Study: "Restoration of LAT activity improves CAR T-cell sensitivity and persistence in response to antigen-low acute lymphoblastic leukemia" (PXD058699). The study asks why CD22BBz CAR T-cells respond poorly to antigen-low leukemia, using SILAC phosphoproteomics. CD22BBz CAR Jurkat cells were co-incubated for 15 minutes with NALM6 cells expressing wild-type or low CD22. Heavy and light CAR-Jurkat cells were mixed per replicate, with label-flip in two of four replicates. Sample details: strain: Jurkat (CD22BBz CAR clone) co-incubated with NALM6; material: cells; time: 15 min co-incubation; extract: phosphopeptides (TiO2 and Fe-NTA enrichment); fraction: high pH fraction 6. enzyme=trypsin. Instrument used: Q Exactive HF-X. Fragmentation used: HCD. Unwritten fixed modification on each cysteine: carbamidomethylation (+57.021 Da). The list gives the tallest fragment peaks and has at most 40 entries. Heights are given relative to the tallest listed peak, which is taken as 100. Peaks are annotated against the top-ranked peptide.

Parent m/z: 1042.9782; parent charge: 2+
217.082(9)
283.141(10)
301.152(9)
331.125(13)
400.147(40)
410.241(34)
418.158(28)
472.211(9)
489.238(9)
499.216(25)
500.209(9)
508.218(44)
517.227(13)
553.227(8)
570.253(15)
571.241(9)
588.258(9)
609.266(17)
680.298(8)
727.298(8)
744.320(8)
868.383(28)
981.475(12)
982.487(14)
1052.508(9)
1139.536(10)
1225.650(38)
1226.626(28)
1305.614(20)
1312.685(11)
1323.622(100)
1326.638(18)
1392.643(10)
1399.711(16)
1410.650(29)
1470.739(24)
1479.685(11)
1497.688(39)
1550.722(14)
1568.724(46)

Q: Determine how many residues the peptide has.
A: The peptide has 21 residues.

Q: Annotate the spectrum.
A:
ion	m/z
b(2)	217.082
int(NSV-H2O)	283.141
int(NSV)	301.152
b(3)	331.125
b(4)-H2O	400.147
y(4)-H3PO4	410.241
b(4)	418.158
b(5)-H2O	499.216
y(4)	508.218
b(5)	517.227
b(6)-H2O	570.253
b(6)-NH3	571.241
b(6)	588.258
y(5)	609.266
y(6)	680.298
b(8)-H2O	744.320
y(8)	868.383
y(9)	981.475
y(9) M+1	982.487
y(10)	1052.508
y(11)	1139.536
y(13)-H3PO4	1225.650
y(13)-H2O	1305.614
y(14)-H3PO4	1312.685
y(13)	1323.622
y(14)-H2O	1392.643
y(15)-H3PO4	1399.711
y(14)	1410.650
y(16)-H3PO4	1470.739
y(15)-H2O	1479.685
y(15)	1497.688
y(16)-H2O	1550.722
y(16)	1568.724

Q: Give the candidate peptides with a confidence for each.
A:
- TDNSVASSPSSAISTATPS(+79.97)PK - 99%

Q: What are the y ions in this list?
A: y4, y5, y6, y8, y9, y10, y11, y13, y14, y15 and y16.